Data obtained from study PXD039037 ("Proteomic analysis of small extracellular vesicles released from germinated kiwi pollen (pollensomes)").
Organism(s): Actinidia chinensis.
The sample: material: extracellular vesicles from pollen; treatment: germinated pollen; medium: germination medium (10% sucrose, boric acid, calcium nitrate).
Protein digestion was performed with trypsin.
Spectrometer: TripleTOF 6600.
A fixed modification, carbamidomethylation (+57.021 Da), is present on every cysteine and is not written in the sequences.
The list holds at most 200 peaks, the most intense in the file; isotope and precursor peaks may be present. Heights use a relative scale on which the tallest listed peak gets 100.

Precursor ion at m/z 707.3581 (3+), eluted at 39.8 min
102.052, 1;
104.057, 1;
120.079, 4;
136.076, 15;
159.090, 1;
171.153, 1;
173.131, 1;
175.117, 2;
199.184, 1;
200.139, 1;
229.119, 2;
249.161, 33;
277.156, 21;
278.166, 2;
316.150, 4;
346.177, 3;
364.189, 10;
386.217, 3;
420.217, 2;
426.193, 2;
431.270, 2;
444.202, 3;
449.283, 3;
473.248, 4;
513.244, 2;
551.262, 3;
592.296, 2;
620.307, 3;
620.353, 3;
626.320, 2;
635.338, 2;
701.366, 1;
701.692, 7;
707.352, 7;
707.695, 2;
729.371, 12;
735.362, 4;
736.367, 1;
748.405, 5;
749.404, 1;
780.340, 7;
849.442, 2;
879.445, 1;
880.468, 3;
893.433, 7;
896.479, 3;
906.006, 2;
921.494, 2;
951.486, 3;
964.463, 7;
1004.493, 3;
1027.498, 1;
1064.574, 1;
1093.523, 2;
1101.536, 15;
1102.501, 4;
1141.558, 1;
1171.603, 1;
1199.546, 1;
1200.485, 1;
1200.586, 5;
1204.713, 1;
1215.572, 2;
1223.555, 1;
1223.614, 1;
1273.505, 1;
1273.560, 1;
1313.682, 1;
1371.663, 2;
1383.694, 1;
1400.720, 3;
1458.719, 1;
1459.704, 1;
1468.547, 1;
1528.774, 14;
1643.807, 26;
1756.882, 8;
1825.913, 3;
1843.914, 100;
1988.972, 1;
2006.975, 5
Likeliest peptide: LYSLDAGSIVHALCFSPNR
Estimated confidence: 99%
Molecular formula: C94H146N26O28S
Calculated mass: 2119.0521 Da
Mass error: +0.2 ppm
Share of listed intensity explained: 79%
Backbone bonds with an ion: 17 of 18
Observed mass: 2119.052 Da
Assigned peaks:
immonium F: 120.08
immonium Y: 136.08
y1: 175.12
int. LD: 229.12
a2: 249.16
b2: 277.16
int. SLD: 316.15
b3-H2O: 346.18
b3: 364.19
y3: 386.22
y4: 473.25
y9²⁺: 551.26
b5: 592.30
y5: 620.31
p-H2O³⁺: 701.37
p-NH3³⁺: 701.69
y13²⁺: 729.37
y6: 780.34
y7: 893.43
y8: 964.46
y9: 1101.54
y10: 1200.59
y11: 1313.68
y12-NH3: 1383.69
y12: 1400.72
y14: 1528.77
y15: 1643.81
y16: 1756.88
y17-H2O: 1825.91
y17: 1843.91
y18-H2O: 1988.97
y18: 2006.98